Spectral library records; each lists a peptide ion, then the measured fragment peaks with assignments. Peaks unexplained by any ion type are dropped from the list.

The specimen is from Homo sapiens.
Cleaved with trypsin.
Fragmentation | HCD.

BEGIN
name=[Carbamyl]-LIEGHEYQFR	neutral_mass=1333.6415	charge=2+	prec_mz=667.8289
No.;Peak m/z;I(rel);Ion
1;936.432;999;y7
2;1065.474;944;y8
3;742.352;621;y5
4;129.102;459;a1
5;157.097;440;b1
6;613.310;439;y4
7;533.242;272;y8 2+
8;879.410;264;y6
9;440.209;237;y6 2+
10;468.720;229;y7 2+
11;324.130;228;int. EGH
12;524.236;225;y8-H2O 2+
13;175.119;195;y1
14;1178.554;190;y9
15;589.783;156;y9 2+
16;270.181;153;b2
17;1047.461;145;y8-H2O
18;450.247;114;y3
19;195.088;113;int. GH
20;659.318;106;precursor-NH3 2+
21;919.406;101;y7-NH3
22;120.081;93;immonium F
23;167.092;88;int. GH-CO
24;243.134;85;int. IE
25;306.119;84;int. EGH-H2O
26;322.187;84;y2
27;267.109;79;int. HE
28;215.139;78;int. IE-CO
29;136.075;68;immonium Y
END
Posterior probability: 0.99

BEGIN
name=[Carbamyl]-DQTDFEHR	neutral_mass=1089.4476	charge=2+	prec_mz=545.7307
No.;Peak m/z;I(rel);Ion
1;312.178;999;y2
2;175.119;858;y1
3;588.289;617;y4
4;101.071;514;immonium Q
5;703.316;429;y5
6;159.040;353;b1
7;110.072;340;immonium H
8;120.081;326;immonium F
9;804.364;324;y6
10;131.045;283;a1
11;441.221;280;y3
12;295.151;162;y2-NH3
13;287.099;134;b2
14;458.203;106;y7-NH3 2+
15;294.167;91;y2-H2O
16;270.072;91;b2-NH3
17;112.087;83;immonium R-NH3
18;158.092;81;y1-NH3
19;294.648;77;y4 2+
20;423.209;75;y3-H2O
21;457.709;73;y7-H2O 2+
END
Posterior probability: 0.99

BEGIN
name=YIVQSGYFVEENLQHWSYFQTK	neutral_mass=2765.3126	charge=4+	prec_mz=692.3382
No.;Peak m/z;I(rel);Ion
1;120.081;999;immonium F
2;136.076;928;immonium Y
3;249.161;509;a2
4;959.466;304;y7
5;773.386;294;y6
6;855.401;232;y13 2+
7;1096.531;216;y8
8;248.162;206;y2
9;523.292;194;y4
10;277.155;160;b2
11;686.358;149;y5
12;790.879;141;y12 2+
13;904.942;139;y14 2+
14;846.395;136;y13-H2O 2+
15;308.125;126;int. SGY
16;726.859;111;y11 2+ iso1
17;129.103;106;y1-H2O
18;376.221;105;b3
19;648.341;104;b6
20;811.397;100;b7
21;958.469;99;b8
22;726.355;98;y11 2+
23;228.135;90;int. VQ
24;603.788;89;y9-H2O 2+
25;359.193;89;y3-NH3
26;229.118;84;int. VE
27;201.125;83;int. VE-CO
28;1207.557;76;y9-NH3
29;782.372;76;y12-NH3 2+
30;548.767;45;y8 2+
31;276.135;43;int. FQ
32;130.087;42;y1-NH3
END
Posterior probability: 0.99